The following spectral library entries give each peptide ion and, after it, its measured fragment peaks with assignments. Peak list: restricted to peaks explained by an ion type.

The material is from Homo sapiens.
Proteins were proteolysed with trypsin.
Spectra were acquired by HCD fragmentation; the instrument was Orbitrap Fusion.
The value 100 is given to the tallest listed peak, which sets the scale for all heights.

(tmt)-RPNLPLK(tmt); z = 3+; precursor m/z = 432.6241
<pre>
mz:376.27 int:100 (y1)
mz:586.41 int:84 (y3)
mz:580.34 int:63 (b3-NH3)
mz:230.17 int:59 (cleaved tag)
mz:489.36 int:42 (y2)
mz:299.19 int:31 (b3^2)
mz:693.42 int:23 (b4-NH3)
mz:682.45 int:20 (a4)
mz:293.71 int:19 (y3^2)
mz:404.25 int:17 (b5^2)
mz:569.37 int:16 (a3)
mz:710.44 int:14 (b4)
mz:466.30 int:12 (b2-NH3)
mz:386.27 int:8 (b1)
mz:597.37 int:8 (b3)
mz:193.64 int:8 (b1^2)
mz:290.67 int:7 (b3-NH3^2)
mz:910.59 int:6 (y6)
mz:460.80 int:6 (b6^2)
mz:699.49 int:5 (y4)
mz:325.19 int:5 (internal PNL)
</pre>
Match confidence: 0.98

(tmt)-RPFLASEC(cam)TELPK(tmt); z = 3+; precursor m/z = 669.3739
<pre>
mz:473.33 int:100 (y2)
mz:230.17 int:40 (cleaved tag)
mz:376.27 int:33 (y1)
mz:710.86 int:18 (b10^2)
mz:237.17 int:16 (y2^2)
mz:515.79 int:13 (b7^2)
mz:595.81 int:13 (b8^2)
mz:586.41 int:10 (y3)
mz:1420.71 int:10 (b10)
mz:632.34 int:10 (y9^2)
mz:646.34 int:9 (b9^2)
mz:358.23 int:9 (y4^2)
mz:133.04 int:8 (immonium C(cam))
mz:1392.71 int:7 (a10)
mz:386.27 int:7 (b1)
mz:715.46 int:7 (y4)
mz:637.33 int:7 (b9-H2O^2)
mz:1030.60 int:6 (b7)
mz:816.50 int:6 (y5)
mz:1002.59 int:6 (a7)
mz:451.28 int:5 (b6^2)
mz:613.37 int:5 (b3-NH3)
mz:1263.63 int:5 (y9)
mz:120.08 int:4 (immonium F)
mz:407.76 int:4 (b5^2)
mz:701.85 int:4 (b10-H2O^2)
mz:726.45 int:4 (b4-NH3)
mz:231.10 int:4 (internal TE)
mz:798.50 int:4 (y5-H2O)
mz:797.48 int:4 (b5-NH3)
mz:1505.81 int:4 (y11-H2O)
mz:901.55 int:4 (b6)
mz:814.51 int:3 (b5)
mz:1013.57 int:3 (b7-NH3)
mz:976.54 int:3 (y6)
</pre>
Match confidence: 0.99

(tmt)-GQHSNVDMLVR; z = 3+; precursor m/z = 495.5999
<pre>
mz:230.17 int:100 (cleaved tag)
mz:175.12 int:41 (y1)
mz:621.32 int:31 (b4-H2O)
mz:415.25 int:28 (b2)
mz:518.31 int:17 (y4)
mz:633.34 int:16 (y5)
mz:158.09 int:14 (y1-NH3)
mz:276.66 int:13 (b3^2)
mz:387.25 int:13 (a2)
mz:320.17 int:10 (b4^2)
mz:287.19 int:8 (b1)
mz:484.24 int:8 (b7^2)
mz:311.17 int:7 (b4-H2O^2)
mz:368.19 int:6 (b5-H2O^2)
mz:732.40 int:6 (y6)
mz:933.48 int:5 (y8)
mz:846.44 int:5 (y7)
mz:552.31 int:4 (b3)
</pre>
Match confidence: 0.99